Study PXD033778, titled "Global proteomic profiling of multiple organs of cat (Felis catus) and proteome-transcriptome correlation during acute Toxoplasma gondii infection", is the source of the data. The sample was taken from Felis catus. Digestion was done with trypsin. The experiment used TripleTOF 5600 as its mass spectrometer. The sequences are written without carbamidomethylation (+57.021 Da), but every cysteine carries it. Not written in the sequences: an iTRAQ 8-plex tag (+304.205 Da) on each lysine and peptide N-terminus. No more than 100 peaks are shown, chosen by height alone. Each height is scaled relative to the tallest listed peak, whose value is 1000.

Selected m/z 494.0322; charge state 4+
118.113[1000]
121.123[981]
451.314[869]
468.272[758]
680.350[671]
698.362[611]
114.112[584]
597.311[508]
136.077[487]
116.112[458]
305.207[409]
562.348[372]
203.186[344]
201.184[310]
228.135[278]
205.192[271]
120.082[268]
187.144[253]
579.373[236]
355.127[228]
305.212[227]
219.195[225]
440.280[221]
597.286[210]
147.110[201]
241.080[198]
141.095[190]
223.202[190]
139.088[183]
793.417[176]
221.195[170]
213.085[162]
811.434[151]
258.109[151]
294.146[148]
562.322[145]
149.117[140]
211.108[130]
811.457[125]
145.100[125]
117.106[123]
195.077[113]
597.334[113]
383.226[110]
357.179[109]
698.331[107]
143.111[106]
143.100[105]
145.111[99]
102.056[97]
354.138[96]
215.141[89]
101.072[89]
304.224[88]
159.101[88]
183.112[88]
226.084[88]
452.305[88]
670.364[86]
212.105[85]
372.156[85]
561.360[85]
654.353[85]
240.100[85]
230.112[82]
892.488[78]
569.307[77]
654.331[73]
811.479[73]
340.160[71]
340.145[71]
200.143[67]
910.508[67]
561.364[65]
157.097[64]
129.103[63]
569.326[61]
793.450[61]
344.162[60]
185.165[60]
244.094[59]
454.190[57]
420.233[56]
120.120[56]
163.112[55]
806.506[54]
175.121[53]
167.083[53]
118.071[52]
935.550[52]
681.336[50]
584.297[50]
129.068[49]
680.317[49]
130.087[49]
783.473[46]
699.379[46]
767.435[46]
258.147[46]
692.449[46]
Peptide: YETIVQENLQK, 99%
Modified residues: only the fixed ones; Elemental formula: C74[13C]14H145N21[15N]2O27; Calculated mass: 1972.1091 Da; Precursor error: -4.7 ppm; Intensity explained: 50%; Source protein: Keratin, type I cytoskeletal 20 (KRT20, A0ABI8A8U2); Protein positions: 251-261; Organism: Felis catus; Neutral mass: 1972.100 Da
Marked peaks: 451.31 y(1) +K, 579.37 y(2) +Q, 692.45 y(3) +L, 806.51 y(4) +N, 935.55 y(5) +E, 468.27 b(1) +Y, 597.31 b(2) +E, 698.36 b(3) +T, 811.46 b(4) +I, 910.51 b(5) +V, 561.36 y(2)-H2O, 562.35 y(2)-NH3, 680.35 b(3)-H2O, 793.45 b(4)-H2O, 892.49 b(5)-H2O, 440.28 a(1), 569.33 a(2), 670.36 a(3), 136.08 imm(Y), 305.21 whole tag, 114.11 reporter, 116.11 reporter, 117.11 reporter, 118.11 reporter, 120.12 reporter, 121.12 reporter